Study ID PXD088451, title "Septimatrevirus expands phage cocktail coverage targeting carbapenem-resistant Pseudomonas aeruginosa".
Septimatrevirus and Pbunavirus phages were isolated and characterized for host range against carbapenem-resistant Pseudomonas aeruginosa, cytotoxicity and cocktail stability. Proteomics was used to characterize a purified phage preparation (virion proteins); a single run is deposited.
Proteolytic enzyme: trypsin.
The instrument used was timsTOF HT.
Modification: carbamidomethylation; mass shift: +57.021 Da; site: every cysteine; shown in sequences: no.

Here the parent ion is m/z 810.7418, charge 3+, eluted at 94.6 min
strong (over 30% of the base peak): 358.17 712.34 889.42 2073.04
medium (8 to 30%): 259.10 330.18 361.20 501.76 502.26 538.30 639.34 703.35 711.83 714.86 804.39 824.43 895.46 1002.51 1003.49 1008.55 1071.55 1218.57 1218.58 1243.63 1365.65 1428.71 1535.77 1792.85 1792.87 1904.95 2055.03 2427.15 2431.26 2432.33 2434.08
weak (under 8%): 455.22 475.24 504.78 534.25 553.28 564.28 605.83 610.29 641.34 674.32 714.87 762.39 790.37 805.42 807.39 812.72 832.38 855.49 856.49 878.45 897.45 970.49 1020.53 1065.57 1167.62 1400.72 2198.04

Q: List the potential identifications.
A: NSGVPALGQALGFN[Deamidated]TIGEDLNWR (probable)

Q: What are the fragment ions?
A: {"y2": 361.20, "y3": 475.24, "y5": 703.35, "y6": 832.38, "y7": 889.42, "y8": 1002.51, "y8^2+": 501.76, "y10": 1218.57, "y11": 1365.65, "y12^2+": 711.83, "y13": 1535.77, "y17": 1904.95, "y19": 2073.04, "b3": 259.10, "b4": 358.17, "b5": 455.22, "b7": 639.34, "b9": 824.43, "b10": 895.46, "b11": 1008.55, "b12": 1065.57, "b15": 1428.71, "y11-18^2+": 674.32, "y19-18": 2055.03, "b9-17": 807.39, "a4": 330.18, "a15": 1400.72, "internal PALGQA": 538.30, "y8^2+ 13C": 502.26, "y12^2+ 13C": 712.34}